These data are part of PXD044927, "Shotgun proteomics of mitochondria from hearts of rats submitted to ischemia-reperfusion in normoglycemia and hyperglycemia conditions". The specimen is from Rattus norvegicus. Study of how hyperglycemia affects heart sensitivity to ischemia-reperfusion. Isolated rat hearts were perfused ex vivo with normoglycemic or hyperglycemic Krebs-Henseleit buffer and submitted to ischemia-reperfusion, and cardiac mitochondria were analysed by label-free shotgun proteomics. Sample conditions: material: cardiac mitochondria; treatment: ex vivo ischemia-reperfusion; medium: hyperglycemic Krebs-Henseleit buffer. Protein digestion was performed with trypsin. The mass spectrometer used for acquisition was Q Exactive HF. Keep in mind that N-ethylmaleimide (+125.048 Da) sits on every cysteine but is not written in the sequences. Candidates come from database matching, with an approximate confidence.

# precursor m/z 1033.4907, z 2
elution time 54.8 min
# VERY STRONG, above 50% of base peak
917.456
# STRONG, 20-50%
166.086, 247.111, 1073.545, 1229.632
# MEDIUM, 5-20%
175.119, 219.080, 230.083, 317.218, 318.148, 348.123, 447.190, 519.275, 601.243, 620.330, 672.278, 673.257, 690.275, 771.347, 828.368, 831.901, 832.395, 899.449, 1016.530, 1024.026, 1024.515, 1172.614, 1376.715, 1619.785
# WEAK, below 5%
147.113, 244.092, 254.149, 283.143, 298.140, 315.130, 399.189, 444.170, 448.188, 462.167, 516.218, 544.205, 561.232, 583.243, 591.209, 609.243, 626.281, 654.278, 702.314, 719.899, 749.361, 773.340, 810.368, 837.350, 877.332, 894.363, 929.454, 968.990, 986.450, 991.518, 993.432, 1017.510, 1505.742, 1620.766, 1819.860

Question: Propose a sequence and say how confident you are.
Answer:
  VM(ox)AENEFGVGVPAETSDAVK - high, 99%

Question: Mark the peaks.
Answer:
917.456	y9
1073.545	y11
1229.632	y13
247.111	b2
1376.715	y14
318.148	b3
620.330	y6
601.243	int PAETSD
1016.530	y10
1619.785	y16
690.275	b6
1172.614	y12
447.190	b4
519.275	y5
348.123	int M(ox)AE
317.218	y3
899.449	y9-H2O
219.080	int M(ox)A
626.281	b6-CH4SO
773.340	b7-CH4SO
1819.860	y18
561.232	b5
147.113	y1
298.140	int PAE
993.432	b9
1505.742	y15
399.189	int PAET
244.092	int EN
749.361	y7
544.205	b5-NH3
877.332	b8-NH3
444.170	int AENE
986.450	b10-CH4SO
315.130	int AEN
894.363	b8
462.167	int M(ox)AEN
837.350	b7
254.149	b3-CH4SO

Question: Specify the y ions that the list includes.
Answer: y1, y3, y5, y6, y7, y9, y10, y11, y12, y13, y14, y15, y16 and y18.

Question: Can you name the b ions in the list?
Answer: b2, b3, b4, b5, b6, b7, b8 and b9.